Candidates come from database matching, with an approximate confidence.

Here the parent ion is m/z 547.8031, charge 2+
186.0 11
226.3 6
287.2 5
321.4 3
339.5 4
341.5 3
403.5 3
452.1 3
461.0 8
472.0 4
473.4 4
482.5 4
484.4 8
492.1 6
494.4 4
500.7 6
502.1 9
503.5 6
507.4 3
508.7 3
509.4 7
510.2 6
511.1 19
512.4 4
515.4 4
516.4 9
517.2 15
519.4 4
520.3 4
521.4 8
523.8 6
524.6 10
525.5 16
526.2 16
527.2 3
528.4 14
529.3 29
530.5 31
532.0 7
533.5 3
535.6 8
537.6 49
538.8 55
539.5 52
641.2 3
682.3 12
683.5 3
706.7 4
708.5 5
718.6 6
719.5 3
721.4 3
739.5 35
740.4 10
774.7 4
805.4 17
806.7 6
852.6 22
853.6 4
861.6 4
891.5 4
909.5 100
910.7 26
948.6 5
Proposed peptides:
1. [+57.0215]-KGIGPTYSSK - 80%
2. K[+57.0215]GIGPTYSSK - 5%
Protein: Adenylosuccinate synthetase isozyme 1 (Adss1, P28650)
Annotated peaks (best match):
mz,ion
186.0,b1
226.3,b2-17
321.4,y3
484.4,y4
538.8,parent-18(2+)
682.3,y6
683.5,y6 isotope
721.4,y7-18
739.5,y7
740.4,y7 isotope
774.7,b7
852.6,y8
853.6,y8 isotope
861.6,b8
891.5,y9-18
909.5,y9
948.6,b9

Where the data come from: Species: Mus musculus. Sample conditions: run type: fraction series; material: bone marrow-derived macrophage conditioned medium; medium: serum-free medium; time: 24 hours culture; extract: SDS-PAGE gel slices, in-gel trypsin digest. The peptides result from digestion with trypsin. For these measurements the instrument was LTQ Orbitrap. Fragment masses are of low resolution, good to about 0.5 m/z.